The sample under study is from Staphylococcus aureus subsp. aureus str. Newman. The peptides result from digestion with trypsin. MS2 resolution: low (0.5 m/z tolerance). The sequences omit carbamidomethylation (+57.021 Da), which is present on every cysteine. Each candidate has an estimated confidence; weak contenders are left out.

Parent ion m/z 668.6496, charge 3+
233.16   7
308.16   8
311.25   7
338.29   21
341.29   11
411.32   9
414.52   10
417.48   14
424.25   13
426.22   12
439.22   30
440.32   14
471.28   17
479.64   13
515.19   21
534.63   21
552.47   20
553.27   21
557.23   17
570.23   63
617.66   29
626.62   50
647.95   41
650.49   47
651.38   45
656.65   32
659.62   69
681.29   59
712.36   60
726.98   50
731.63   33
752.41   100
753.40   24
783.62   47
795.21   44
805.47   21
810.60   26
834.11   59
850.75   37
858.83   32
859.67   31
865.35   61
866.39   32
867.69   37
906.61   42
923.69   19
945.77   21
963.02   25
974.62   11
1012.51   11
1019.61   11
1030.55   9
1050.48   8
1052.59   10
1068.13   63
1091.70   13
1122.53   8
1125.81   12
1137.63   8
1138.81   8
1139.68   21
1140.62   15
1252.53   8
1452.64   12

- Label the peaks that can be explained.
  m/z 338.29: y2+
m/z 439.22: y3+
m/z 552.47: y4+
m/z 681.29: y5+
m/z 341.29: y5++
m/z 752.41: y6+
m/z 865.35: y7+
m/z 1050.48: y9+
m/z 311.25: b2+
m/z 424.25: b3+
m/z 534.63: b9++
m/z 570.23: b10++
m/z 1252.53: b11+
m/z 626.62: b11++
m/z 1452.64: b13+
m/z 726.98: b13++
m/z 783.62: b14++
m/z 834.11: b15++
m/z 617.66: b11-H2O++
m/z 906.61: b16-H2O++
m/z 753.40: y6+ M+1
m/z 866.39: y7+ M+1

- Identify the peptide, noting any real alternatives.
  FYIGDDENNALAEITYR
Match probability: 99%

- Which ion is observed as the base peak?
  Identity of m/z 752.41: y6+ - the last 6 residues (AEITYR), charge 1+.

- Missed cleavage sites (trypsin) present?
  None present.

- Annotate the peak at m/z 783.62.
  m/z: 783.62 | Ion: b14++ | Description: the first 14 residues (FYIGDDENNALAEI), charge 2+

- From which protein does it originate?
  Acetyltransferase, GNAT family protein (NWMN_2419, A0A0H3KAG0), residues 16 to 32.